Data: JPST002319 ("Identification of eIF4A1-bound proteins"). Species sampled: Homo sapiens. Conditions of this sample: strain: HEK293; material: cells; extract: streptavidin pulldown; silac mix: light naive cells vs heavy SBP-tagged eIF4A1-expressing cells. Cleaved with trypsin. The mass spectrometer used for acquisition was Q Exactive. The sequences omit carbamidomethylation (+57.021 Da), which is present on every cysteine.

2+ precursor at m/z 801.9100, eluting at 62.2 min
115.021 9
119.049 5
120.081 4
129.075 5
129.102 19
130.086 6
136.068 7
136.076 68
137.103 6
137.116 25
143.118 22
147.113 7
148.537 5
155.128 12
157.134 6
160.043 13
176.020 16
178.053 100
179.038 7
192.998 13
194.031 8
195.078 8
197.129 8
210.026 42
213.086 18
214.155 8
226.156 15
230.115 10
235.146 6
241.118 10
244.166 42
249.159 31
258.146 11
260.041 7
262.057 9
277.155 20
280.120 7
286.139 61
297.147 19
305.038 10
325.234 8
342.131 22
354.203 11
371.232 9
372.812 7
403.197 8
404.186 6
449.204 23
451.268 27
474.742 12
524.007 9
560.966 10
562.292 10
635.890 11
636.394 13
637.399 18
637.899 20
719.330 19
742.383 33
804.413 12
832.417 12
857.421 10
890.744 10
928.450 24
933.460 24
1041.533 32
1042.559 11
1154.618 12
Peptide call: GDIYLLADYQCK(+8.01)K(+8.01) (99%)
Monoisotopic mass: 1601.8094 Da | Mass error: -2.5 ppm | Bonds covered: 8 of 12 | Protein's organism: Homo sapiens | Order taken from the database: G1-I3, Y9-Q10, C11-K12
Annotated peaks:
| m/z | ion |
|---|---|
| 136.076 | imm Y |
| 137.116 | y1-H2O |
| 155.128 | y1 |
| 258.146 | a3 |
| 286.139 | b3 |
| 449.204 | b4 |
| 451.268 | y3 |
| 562.292 | b5 |
| 742.383 | y5 |
| 857.421 | y6 |
| 928.450 | y7 |
| 1041.533 | y8 |
| 1154.618 | y9 |